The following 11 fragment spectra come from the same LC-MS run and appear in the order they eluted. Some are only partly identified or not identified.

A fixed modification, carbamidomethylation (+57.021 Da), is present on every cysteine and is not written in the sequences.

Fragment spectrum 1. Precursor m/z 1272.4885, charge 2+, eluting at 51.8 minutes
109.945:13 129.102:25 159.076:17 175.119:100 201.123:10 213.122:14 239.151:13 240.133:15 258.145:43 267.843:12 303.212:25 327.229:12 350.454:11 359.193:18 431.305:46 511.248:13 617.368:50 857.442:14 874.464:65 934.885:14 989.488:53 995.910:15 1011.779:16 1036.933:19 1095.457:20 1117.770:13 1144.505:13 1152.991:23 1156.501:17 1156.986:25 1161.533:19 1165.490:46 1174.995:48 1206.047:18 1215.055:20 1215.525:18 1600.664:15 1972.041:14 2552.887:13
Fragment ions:
175.119  y1 +R
303.212  y2 +K
431.305  y3 +K
617.368  y5 +GE
874.464  y7 +QE
989.488  y8 +D
1161.533  y10 +GD
159.076  b2 +TG
258.145  b3 +V
359.193  b4 +T
857.442  y7-NH3
1144.505  y10-NH3
240.133  b3-H2O
201.123  internal VT
Interpretation: TGVTS[Phospho]TSDS[Phospho]EEEGDDQEGEKKR - 20%; alternatively TGVTSTS[Phospho]DS[Phospho]EEEGDDQEGEKKR - 15%; alternatively TGVTS[Phospho]TS[Phospho]DSEEEGDDQEGEKKR - 15%; alternatively TGVTST[Phospho]S[Phospho]DSEEEGDDQEGEKKR - 10%
Measured neutral mass: 2542.962 Da

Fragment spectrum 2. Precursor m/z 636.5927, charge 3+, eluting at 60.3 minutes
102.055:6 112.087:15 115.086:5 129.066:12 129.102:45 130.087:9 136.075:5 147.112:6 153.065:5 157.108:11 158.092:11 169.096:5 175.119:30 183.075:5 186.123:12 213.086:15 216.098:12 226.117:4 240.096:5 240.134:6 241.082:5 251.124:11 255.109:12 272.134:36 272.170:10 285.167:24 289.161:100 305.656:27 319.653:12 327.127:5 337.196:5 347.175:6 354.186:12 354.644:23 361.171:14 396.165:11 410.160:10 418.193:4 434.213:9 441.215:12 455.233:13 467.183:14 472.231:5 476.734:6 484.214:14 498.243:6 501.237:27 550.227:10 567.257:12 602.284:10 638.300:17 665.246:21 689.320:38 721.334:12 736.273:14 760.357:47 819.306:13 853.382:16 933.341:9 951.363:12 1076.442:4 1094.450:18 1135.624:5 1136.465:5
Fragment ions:
175.119  y1 +R
289.161  y2 +N
501.237  y4 +PD
251.124  y4++
602.284  y5 +T
689.320  y6 +S
760.357  y7 +A
285.167  b2 +RQ
157.108  y1-H2O
158.092  y1-NH3
272.134  y2-NH3
484.214  y4-NH3
354.186  b3-H3PO4
441.215  b4-H3PO4
498.243  b5-H3PO4
736.273  b7-H3PO4
951.363  b9-H3PO4
213.086  internal PD
216.098  internal TN
327.127  internal PDN
112.087  immonium R-NH3
Interpretation: RQS[Phospho]SGS[Phospho]ATNVASTPDNR - 65%; alternatively RQSS[Phospho]GS[Phospho]ATNVASTPDNR - 25%; alternatively RQS[Phospho]SGSAT[Phospho]NVASTPDNR - 5%
Measured neutral mass: 1906.756 Da

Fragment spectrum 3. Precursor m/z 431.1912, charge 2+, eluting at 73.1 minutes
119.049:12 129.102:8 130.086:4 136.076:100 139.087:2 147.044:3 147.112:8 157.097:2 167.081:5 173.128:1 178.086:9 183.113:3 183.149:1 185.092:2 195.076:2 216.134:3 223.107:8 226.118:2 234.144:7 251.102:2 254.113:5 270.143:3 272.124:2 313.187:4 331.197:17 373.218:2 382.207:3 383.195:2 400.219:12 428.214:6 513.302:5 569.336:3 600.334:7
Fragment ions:
147.112  y1 +K
234.144  y2 +S
331.197  y3 +P
251.102  b2 +YS
129.102  y1-H2O
130.086  y1-NH3
216.134  y2-H2O
313.187  y3-H2O
400.219  y4-H3PO4
513.302  y5-H3PO4
600.334  y6-H3PO4
223.107  a2
382.207  p-H3PO4++
157.097  internal PS-CO
167.081  internal PS-H2O
185.092  internal PS
136.076  immonium Y
Interpretation: YSLS[Phospho]PSK - 90%
Calculated monoisotopic mass: 860.3681 Da | Measured neutral mass: 860.368 Da

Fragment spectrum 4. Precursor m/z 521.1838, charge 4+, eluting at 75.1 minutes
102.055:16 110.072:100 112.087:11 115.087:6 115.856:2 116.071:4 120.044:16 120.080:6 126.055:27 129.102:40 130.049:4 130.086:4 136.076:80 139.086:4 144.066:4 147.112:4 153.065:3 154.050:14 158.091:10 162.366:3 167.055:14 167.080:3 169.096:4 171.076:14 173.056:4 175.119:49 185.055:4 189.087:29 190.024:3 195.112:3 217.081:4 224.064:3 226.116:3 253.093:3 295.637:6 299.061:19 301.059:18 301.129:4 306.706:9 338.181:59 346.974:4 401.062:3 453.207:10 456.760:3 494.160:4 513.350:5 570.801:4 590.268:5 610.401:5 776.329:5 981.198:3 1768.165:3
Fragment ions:
175.119  y1 +R
338.181  y2 +Y
453.207  y3 +D
590.268  y4 +H
295.637  y4++
776.329  y6 +GE
217.081  b2 +SE
158.091  y1-NH3
189.087  a2
173.056  internal DG
253.093  internal HD
301.129  internal YH
102.055  immonium E
110.072  immonium H
112.087  immonium R-NH3
136.076  immonium Y
Interpretation: SEDGYHS[Phospho]DGDYGEHDYR - 50%; alternatively SEDGYHSDGDY[Phospho]GEHDYR - 20%; alternatively SEDGY[Phospho]HSDGDYGEHDYR - 15%
Measured neutral mass: 2080.706 Da

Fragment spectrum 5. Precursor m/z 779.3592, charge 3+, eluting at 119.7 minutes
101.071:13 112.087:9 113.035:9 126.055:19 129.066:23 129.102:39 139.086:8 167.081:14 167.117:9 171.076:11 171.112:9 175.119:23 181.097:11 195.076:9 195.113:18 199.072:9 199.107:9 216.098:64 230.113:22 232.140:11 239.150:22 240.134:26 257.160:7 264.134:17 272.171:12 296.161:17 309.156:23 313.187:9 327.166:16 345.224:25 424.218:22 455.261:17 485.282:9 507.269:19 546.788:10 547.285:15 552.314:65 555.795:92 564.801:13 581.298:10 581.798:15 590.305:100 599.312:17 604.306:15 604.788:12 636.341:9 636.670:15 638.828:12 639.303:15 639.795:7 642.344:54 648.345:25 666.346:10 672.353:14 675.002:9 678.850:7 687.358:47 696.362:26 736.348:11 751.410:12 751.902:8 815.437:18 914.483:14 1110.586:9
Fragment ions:
175.119  y1 +R
232.140  y2 +G
345.224  y3 +L
604.788  y11++
216.098  b2 +TN
639.303  b6
485.282  y5-H3PO4
507.269  y10-H3PO4++
1110.586  y11-H3PO4
555.795  y11-H3PO4++
736.348  y14-H3PO4++
199.072  b2-NH3
424.218  b8-NH3++
296.161  internal PPT
309.156  internal NPP
327.166  internal PTQ
455.261  internal PTQK
552.314  internal PPTQK
101.071  immonium Q
112.087  immonium R-NH3
Interpretation: TNPPTQKPPS[Phospho]PPMSGRGT[Phospho]LGR - 40%; alternatively TNPPTQKPPS[Phospho]PPMS[Phospho]GRGTLGR - 20%; alternatively TNPPT[Phospho]QKPPSPPMSGRGT[Phospho]LGR - 15%; alternatively TNPPT[Phospho]QKPPSPPMS[Phospho]GRGTLGR - 10%
Measured neutral mass: 2335.056 Da

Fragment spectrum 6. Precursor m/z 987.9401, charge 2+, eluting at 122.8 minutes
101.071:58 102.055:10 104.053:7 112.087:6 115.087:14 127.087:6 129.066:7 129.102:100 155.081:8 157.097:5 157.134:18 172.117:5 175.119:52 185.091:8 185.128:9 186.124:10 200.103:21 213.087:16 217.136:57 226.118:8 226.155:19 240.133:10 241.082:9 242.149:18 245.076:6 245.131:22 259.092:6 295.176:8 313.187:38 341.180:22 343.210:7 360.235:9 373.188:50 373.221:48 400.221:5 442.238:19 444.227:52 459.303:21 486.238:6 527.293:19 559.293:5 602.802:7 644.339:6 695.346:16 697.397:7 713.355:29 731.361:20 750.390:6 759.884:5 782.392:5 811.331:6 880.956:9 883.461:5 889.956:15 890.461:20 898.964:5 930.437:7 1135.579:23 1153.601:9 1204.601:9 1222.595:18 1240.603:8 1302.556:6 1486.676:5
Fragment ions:
175.119  y1 +R
373.221  y3 +PT
811.331  y7
245.131  b2 +ML
373.188  b3 +Q
444.227  b4 +A
644.339  b6 +IS
442.238  y4-H3PO4
713.355  y7-H3PO4
217.136  a2
313.187  internal LQA
400.221  internal QAIS
101.071  immonium Q
104.053  immonium M
112.087  immonium R-NH3
Interpretation: MLQAISPKQS[Phospho]PSSS[Phospho]PTR - 75%; alternatively MLQAIS[Phospho]PKQSPSSS[Phospho]PTR - 15%
Measured neutral mass: 1973.866 Da

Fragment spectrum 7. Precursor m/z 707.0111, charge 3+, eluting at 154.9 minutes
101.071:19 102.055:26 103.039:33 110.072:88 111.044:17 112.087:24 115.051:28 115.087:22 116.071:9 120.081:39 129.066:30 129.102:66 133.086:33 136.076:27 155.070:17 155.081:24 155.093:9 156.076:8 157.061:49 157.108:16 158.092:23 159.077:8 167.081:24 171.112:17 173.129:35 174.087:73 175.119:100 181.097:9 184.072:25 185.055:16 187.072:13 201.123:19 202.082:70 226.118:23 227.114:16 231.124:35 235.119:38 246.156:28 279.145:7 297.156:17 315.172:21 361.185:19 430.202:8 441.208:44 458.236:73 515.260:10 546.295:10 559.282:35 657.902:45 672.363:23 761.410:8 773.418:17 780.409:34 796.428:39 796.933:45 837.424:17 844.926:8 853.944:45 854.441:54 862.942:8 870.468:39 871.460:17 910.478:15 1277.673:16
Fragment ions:
175.119  y1 +R
361.185  y3 +GE
181.097  y3++
458.236  y4 +P
559.282  y5 +T
672.363  y6 +L
773.418  y7 +T
870.468  y8 +P
202.082  b2 +NS
315.172  b3 +L
157.108  y1-H2O
158.092  y1-NH3
441.208  y4-NH3
1277.673  y13-H3PO4
796.428  y16-H3PO4++
853.944  y17-H3PO4++
910.478  y18-H3PO4++
184.072  b2-H2O
185.055  b2-NH3
297.156  b3-H2O
174.087  a2
226.118  internal PAG
430.202  internal DASR
102.055  immonium E
112.087  immonium R-NH3
796.933  y16-H3PO4++ iso1
854.441  y17-H3PO4++ iso1
Interpretation: NSLDASRPAGLS[Phospho]PTLTPGER - 80%; alternatively NSLDAS[Phospho]RPAGLSPTLTPGER - 20%
Measured neutral mass: 2118.011 Da

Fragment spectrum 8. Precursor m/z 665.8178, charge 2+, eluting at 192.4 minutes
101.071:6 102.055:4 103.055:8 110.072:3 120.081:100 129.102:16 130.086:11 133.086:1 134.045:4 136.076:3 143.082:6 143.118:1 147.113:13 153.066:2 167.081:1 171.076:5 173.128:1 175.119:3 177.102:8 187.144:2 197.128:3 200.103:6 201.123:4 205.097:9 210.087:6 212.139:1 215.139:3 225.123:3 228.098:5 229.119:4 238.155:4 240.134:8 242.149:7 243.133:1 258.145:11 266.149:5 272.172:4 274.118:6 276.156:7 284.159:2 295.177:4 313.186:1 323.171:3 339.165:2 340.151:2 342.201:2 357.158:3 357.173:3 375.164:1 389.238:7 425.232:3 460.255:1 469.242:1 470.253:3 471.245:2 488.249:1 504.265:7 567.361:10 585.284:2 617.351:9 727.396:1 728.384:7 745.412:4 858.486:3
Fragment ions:
147.113  y1 +K
276.156  y2 +E
389.238  y3 +L
504.265  y4 +D
617.351  y5 +L
745.412  y6 +Q
858.486  y7 +L
205.097  b2 +FG
129.102  y1-H2O
130.086  y1-NH3
258.145  y2-H2O
727.396  y6-H2O
728.384  y6-NH3
274.118  b3-H3PO4
375.164  b4-H3PO4
488.249  b5-H3PO4
177.102  a2
187.144  internal TL-CO
197.128  internal TL-H2O
201.123  internal LD-CO
215.139  internal TL
225.123  internal LE-H2O
229.119  internal LD
242.149  internal LQ
243.133  internal LE
342.201  internal LDL
471.245  internal LDLE
101.071  immonium Q
102.055  immonium E
120.081  immonium F
Interpretation: FGS[Phospho]TLQLDLEK - 85%; alternatively FGST[Phospho]LQLDLEK - 15%
Calculated monoisotopic mass: 1329.6217 Da | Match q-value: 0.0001 | Measured neutral mass: 1329.621 Da

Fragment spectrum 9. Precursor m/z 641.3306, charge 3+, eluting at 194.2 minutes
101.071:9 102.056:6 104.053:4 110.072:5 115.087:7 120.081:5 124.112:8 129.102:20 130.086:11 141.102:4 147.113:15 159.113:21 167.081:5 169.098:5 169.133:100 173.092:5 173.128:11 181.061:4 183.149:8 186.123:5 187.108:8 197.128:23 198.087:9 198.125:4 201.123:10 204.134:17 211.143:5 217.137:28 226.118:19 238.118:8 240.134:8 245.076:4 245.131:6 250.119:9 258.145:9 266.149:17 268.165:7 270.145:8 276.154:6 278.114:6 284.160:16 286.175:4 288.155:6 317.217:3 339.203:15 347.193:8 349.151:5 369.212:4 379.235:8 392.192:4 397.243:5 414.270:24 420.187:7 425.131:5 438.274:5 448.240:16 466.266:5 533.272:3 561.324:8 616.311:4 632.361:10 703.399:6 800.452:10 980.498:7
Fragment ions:
147.113  y1 +K
276.154  y2 +E
347.193  y3 +A
448.240  y4 +T
561.324  y5 +L
632.361  y6 +A
703.399  y7 +A
800.452  y8 +P
245.131  b2 +LM
129.102  y1-H2O
130.086  y1-NH3
258.145  y2-H2O
217.137  a2
240.134  internal PAA
266.149  internal PVS-H2O
268.165  internal ALT-H2O
270.145  internal SLS-H2O
284.160  internal PVS
286.175  internal ALT
288.155  internal SLS
397.243  internal PVSL
101.071  immonium Q
102.056  immonium E
104.053  immonium M
Interpretation: LMPVSLSVQS[Phospho]PAALTAEK - 85%; alternatively LMPVSLS[Phospho]VQSPAALTAEK - 10%
Calculated monoisotopic mass: 1920.9632 Da | Measured neutral mass: 1920.970 Da

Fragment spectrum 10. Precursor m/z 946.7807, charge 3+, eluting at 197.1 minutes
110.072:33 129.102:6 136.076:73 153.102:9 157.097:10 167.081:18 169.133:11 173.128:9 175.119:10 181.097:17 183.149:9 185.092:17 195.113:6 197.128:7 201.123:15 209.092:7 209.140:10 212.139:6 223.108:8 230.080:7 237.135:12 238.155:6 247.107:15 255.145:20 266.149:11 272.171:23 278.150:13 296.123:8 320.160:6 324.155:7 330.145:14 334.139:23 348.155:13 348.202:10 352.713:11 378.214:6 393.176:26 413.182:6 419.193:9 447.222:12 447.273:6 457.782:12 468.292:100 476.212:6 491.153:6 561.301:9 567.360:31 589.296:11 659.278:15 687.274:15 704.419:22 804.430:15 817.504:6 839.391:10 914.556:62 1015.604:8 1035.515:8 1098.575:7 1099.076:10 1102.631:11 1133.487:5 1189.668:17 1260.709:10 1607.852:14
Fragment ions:
175.119  y1 +R
272.171  y2 +P
468.292  y4 +PV
567.360  y5 +V
704.419  y6 +H
352.713  y6++
817.504  y7 +L
914.556  y8 +P
457.782  y8++
1015.604  y9 +T
1102.631  y10 +S
1189.668  y11 +S
1260.709  y12 +A
1607.852  y15 +PSY
804.430  y15++
201.123  b2 +IS
255.145  y2-NH3
1098.575  y21-H3PO4++
447.222  b4-H3PO4
1133.487  b10-H3PO4
173.128  a2
157.097  internal PS-CO
167.081  internal PS-H2O
169.133  internal PV-CO
185.092  internal PS
195.113  internal PP
197.128  internal PV
209.140  internal HV-CO
237.135  internal HV
324.155  internal PPE
330.145  internal PSY-H2O
348.155  internal PSY
348.202  internal PLH
419.193  internal PSYA
447.273  internal PLHV
491.153  internal PPES[Phospho]
687.274  internal PPES[Phospho]PV
110.072  immonium H
136.076  immonium Y
1099.076  y21-H3PO4++ iso1
Interpretation: ISYT[Phospho]PPES[Phospho]PVPSYASSTPLHVPVPR - 98%
Calculated monoisotopic mass: 2837.3078 Da | Measured neutral mass: 2837.320 Da

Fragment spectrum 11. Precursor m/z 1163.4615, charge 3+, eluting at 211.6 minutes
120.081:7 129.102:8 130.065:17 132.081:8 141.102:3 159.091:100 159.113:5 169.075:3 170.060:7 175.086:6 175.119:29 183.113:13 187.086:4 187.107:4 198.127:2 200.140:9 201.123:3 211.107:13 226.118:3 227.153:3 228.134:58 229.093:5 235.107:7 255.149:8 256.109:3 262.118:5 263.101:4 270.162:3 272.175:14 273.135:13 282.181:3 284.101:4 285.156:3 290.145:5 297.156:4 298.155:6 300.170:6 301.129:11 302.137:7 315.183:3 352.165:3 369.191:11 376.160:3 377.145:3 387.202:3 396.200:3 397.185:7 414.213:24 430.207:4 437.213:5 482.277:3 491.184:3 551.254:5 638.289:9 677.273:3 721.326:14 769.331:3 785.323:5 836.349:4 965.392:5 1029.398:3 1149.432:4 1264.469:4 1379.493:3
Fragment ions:
175.119  y1 +R
290.145  y2 +D
437.213  y3 +F
551.254  y4 +N
638.289  y5 +S
785.323  y6 +M[Oxidation]
1029.398  y8 +ED
228.134  b2 +LN
414.213  b3 +W
721.326  y6-CH4SO
836.349  y7-CH4SO
965.392  y8-CH4SO
1379.493  y21-H2O++
211.107  b2-NH3
396.200  b3-H2O
397.185  b3-NH3
200.140  a2
159.113  internal SV-CO
183.113  internal LS-H2O
187.107  internal SV
201.123  internal LS
229.093  internal NN
235.107  internal DF-CO
262.118  internal FN
263.101  internal DF
272.175  internal WL-CO
273.135  internal NW-CO
300.170  internal WL
301.129  internal NW
315.183  internal WK
369.191  internal WLS-H2O
376.160  internal FNN
377.145  internal DFN
387.202  internal WLS
430.207  internal WKD
491.184  internal DFNN
120.081  immonium F
159.091  immonium W
Interpretation: LNWLSVDFNNWKDWEDDS[Phospho]DEDM[Oxidation]SNFDR - 85%
Calculated monoisotopic mass: 3487.3613 Da | Measured neutral mass: 3487.363 Da

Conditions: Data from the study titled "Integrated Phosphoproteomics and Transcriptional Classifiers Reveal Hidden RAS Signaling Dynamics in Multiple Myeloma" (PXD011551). The sample under study is from Homo sapiens. Phosphoproteomics of human multiple myeloma cell lines to study RAS-related signaling. Here two lines, MM.1S and AMO-1, are profiled in three biological replicates each, label-free. Experimental condition: health: multiple myeloma; strain: MM.1S; extract: phosphopeptide enrichment (Fe3+-IMAC). The digesting enzyme was trypsin. Instrument = Q Exactive Plus; fragmentation = HCD.